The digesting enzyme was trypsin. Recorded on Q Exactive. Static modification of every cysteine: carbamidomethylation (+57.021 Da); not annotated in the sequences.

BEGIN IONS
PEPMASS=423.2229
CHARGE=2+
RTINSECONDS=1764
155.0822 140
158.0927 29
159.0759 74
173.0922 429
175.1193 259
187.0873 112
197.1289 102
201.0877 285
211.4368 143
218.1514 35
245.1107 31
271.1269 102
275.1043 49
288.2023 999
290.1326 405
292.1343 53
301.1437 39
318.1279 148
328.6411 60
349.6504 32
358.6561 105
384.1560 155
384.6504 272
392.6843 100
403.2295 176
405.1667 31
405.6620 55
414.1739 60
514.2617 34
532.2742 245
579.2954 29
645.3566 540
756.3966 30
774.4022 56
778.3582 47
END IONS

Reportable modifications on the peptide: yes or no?
Nope.

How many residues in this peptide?
Length: 7 residues.

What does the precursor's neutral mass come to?
The expression (m/z − 1.00728) × 2 evaluates to 844.431 Da.

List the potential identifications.
AELEDIR (near certain, 99%)

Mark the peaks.
158.09 = y1-NH3, 173.09 = a2, 175.12 = y1, 201.09 = b2, 288.20 = y2, 403.23 = y3, 514.26 = y4-H2O, 532.27 = y4, 645.36 = y5, 756.40 = y6-H2O, 774.40 = y6